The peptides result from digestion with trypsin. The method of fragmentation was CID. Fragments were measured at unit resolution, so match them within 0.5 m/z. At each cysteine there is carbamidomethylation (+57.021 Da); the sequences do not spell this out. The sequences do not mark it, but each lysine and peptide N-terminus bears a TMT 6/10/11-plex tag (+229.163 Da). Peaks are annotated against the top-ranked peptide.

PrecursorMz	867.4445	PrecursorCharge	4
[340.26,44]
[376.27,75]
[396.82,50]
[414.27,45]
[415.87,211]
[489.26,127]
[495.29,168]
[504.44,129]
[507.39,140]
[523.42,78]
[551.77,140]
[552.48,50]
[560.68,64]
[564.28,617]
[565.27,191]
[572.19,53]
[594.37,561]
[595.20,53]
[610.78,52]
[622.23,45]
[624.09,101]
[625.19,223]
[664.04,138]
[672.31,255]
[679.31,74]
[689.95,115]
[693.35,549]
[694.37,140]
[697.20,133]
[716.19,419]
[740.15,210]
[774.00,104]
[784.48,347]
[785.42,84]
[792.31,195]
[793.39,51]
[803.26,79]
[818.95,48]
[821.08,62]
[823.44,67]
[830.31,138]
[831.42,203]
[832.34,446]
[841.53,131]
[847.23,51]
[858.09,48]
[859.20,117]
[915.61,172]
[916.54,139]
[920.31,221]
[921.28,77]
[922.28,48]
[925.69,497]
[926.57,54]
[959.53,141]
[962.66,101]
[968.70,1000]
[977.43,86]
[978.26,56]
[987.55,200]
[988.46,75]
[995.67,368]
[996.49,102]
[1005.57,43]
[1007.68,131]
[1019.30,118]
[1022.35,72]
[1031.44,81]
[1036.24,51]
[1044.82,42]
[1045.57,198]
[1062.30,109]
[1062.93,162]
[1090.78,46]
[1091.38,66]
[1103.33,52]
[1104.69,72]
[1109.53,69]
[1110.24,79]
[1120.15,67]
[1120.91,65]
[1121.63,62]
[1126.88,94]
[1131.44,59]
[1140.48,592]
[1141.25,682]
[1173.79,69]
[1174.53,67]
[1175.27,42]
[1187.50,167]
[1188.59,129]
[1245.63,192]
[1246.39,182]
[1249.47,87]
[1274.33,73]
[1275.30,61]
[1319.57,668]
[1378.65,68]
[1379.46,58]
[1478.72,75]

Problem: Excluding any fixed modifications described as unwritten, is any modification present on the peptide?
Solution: No reportable modification.

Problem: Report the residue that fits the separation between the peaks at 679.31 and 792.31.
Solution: The gap is 113.00, which matches leucine or isoleucine (L/I), residue mass 113.08.

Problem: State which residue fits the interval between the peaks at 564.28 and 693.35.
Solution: The gap comes to 129.07. The residue that fits is glutamate (E), residue mass 129.04.

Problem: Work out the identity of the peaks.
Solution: y1 +K 376.27 | y2 +M 507.39 | y3 +G 564.28 | y4 +E 693.35 | y5 +H 830.31 | y5²⁺ 415.87 | y6 +F 977.43 | y8 +PI 1187.50 | y10²⁺ +GV 672.31 | y11²⁺ +S 716.19 | y12²⁺ +H 784.48 | y14²⁺ +VY 915.61 | y15²⁺ +C 995.67 | y15³⁺ 664.04 | y16³⁺ +V 697.20 | y17²⁺ +E 1109.53 | y17³⁺ 740.15 | y20²⁺ +SLE 1274.33 | b3 +TYQ 622.23 | b4 +G 679.31 | b5 +L 792.31 | b6 +Q 920.31 | b7²⁺ +S 504.44 | b9 +LE 1249.47 | b10 +E 1378.65 | b10²⁺ 689.95 | b15²⁺ 1019.30 | b16²⁺ +S 1062.93 | b18²⁺ +GV 1140.48 | b20²⁺ +PI 1245.63 | b21²⁺ +F 1319.57 | b22³⁺ +H 925.69 | b23³⁺ +E 968.70 | b25³⁺ +GM 1031.44 | y2-H2O or y6²⁺ 489.26 | a3 or y8²⁺ 594.37 | y3 13C 565.27 | y4 13C 694.37 | b5 13C 793.39 | b6 13C 921.28 | y6 13C 978.26 | y8 13C 1188.59 | b10 13C 1379.46

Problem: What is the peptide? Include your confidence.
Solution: TYQGLQSLEEVCVYHSGVPIFHEGMK
Match confidence: 99%

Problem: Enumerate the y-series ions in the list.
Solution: y1, y2, y3, y4, y5, y6, y8, y10, y11, y12, y14, y15, y16, y17 and y20.

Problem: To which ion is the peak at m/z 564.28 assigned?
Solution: m/z 564.28 is identified as y3, representing the last 3 residues (GMK), charge 1+.

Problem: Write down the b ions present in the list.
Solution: b3, b4, b5, b6, b7, b9, b10, b15, b16, b18, b20, b21, b22, b23 and b25.

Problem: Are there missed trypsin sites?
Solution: No missed sites.